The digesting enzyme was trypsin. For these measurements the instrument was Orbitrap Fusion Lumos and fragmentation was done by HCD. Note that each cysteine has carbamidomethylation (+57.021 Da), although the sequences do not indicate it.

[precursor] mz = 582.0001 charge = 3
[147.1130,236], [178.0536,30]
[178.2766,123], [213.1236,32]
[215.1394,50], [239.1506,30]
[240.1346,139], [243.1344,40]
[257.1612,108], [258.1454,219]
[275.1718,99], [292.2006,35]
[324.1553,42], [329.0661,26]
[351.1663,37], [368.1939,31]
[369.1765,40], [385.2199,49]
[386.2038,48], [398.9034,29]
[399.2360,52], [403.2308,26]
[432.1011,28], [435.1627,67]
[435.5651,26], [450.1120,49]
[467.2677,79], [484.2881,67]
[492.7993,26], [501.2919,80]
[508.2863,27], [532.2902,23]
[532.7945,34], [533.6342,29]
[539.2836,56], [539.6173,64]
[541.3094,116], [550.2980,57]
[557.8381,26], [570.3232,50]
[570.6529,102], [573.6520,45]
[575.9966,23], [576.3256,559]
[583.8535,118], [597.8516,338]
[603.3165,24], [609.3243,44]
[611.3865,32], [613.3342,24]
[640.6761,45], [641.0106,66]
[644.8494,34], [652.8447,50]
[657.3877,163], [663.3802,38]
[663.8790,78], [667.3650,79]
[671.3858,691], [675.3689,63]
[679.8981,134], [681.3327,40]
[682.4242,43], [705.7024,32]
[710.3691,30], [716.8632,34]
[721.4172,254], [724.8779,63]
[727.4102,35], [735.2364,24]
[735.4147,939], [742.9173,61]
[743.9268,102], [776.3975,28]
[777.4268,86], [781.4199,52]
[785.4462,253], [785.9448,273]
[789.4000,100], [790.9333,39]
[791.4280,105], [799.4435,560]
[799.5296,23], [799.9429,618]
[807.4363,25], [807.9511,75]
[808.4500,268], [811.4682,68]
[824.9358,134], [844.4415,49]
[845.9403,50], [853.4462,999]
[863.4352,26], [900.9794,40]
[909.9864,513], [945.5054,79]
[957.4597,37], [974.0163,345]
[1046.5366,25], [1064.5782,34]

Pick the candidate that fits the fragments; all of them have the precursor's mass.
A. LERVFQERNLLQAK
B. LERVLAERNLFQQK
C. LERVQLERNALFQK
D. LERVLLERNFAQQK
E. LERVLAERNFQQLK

Which one? B, LERVLAERNLFQQK.

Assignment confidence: almost certain, 99%
Fragment annotation:
* 147.1130 = y1+
* 275.1718 = y2+
* 403.2308 = y3+
* 550.2980 = y4+
* 663.3802 = y5+
* 777.4268 = y6+
* 467.2677 = y7++
* 501.2919 = y12+++
* 243.1344 = b2+
* 399.2360 = b3+
* 611.3865 = b5+
* 682.4242 = b6+
* 811.4682 = b7+
* 484.2881 = b8++
* 541.3094 = b9++
* 597.8516 = b10++
* 671.3858 = b11++
* 735.4147 = b12++
* 799.4435 = b13++
* 257.1612 = y2-H2O+
* 258.1454 = y2-NH3+
* 385.2199 = y3-H2O+
* 386.2038 = y3-NH3+
* 532.2902 = y4-H2O+
* 742.9173 = y12-NH3++
* 807.4363 = y13-NH3++
* 1064.5782 = b9-NH3+
* 532.7945 = b9-NH3++
* 790.9333 = b13-NH3++
* 215.1394 = a2+
* 575.9966 = precursor-H2O+++
* 576.3256 = precursor-NH3+++
* 799.9429 = b13++ 13C